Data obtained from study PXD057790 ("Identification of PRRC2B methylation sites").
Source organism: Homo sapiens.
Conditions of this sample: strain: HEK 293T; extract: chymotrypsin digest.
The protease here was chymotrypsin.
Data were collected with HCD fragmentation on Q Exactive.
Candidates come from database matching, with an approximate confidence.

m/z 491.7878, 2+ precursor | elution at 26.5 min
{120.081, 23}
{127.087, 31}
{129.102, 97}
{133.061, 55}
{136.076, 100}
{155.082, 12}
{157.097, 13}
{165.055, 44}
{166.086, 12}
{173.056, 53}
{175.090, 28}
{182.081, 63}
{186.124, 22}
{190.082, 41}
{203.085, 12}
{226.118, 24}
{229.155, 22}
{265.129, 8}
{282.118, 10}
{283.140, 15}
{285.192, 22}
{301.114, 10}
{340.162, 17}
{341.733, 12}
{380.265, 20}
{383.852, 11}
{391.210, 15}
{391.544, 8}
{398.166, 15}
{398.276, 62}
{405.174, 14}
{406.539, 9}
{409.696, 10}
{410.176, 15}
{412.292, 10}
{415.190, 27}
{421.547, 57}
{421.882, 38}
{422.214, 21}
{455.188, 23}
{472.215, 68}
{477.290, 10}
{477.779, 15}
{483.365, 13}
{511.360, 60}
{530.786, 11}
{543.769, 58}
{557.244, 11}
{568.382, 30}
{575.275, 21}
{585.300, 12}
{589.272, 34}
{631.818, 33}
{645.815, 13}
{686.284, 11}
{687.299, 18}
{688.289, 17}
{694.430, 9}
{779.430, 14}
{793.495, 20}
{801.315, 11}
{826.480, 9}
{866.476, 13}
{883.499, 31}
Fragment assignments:
127.09: int(GP-CO)
129.10: a2
133.06: y1
155.08: int(GP)
157.10: b2
173.06: y2-NH3
186.12: int(GK)
190.08: y2
226.12: int(PQ)
283.14: int(GPQ)
285.19: b3
301.11: y3-NH3
340.16: int(GPQG)
380.27: b4-H2O
398.17: y4-NH3
398.28: b4
412.29: int(GKIL)
415.19: y4
455.19: y5-NH3
472.22: y5
483.37: a5
511.36: b5
568.38: b6
585.30: y6
793.50: b8
826.48: y8
866.48: y9-NH3
883.50: y9
Hits: {"VGKILGPQGN": "99%"}
Modified residues: none; Molecular formula: C43H75N13O13; Bonds covered: 8 of 9; From protein: KH domain-containing, RNA-binding, signal transduction-associated protein 1 (KHDRBS1, Q07666); Protein's organism: Homo sapiens; Observed mass: 981.561 Da; Termini: one end was not made by the enzyme